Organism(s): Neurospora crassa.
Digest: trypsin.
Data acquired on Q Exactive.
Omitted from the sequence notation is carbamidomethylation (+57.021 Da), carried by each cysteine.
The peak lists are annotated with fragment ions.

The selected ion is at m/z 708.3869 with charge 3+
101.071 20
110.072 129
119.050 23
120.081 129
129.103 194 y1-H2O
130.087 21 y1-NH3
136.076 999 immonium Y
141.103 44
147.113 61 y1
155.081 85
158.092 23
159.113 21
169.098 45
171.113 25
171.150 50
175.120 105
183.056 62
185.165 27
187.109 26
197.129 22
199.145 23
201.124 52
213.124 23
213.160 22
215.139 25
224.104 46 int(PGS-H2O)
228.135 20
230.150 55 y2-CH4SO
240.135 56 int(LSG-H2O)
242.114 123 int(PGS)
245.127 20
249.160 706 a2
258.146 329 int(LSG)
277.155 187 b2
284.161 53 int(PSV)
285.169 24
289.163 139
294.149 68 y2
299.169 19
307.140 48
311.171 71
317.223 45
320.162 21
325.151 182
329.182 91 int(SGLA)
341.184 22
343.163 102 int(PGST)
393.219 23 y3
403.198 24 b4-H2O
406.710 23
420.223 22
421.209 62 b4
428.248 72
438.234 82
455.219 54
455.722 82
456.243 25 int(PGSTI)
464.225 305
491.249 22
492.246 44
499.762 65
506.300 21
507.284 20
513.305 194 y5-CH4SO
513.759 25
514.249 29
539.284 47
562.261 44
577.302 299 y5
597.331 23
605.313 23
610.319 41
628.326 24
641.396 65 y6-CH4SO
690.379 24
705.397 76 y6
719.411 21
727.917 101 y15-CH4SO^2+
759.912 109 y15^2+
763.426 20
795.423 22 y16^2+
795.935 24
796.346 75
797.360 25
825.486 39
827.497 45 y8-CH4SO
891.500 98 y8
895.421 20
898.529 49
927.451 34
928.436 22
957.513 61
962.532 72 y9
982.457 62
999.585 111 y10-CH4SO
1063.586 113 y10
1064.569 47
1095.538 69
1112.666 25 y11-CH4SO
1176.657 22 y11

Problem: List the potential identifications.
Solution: {"YLSGLAPGSTITASVKPSVM[Oxidation]K": "secure, 99%"}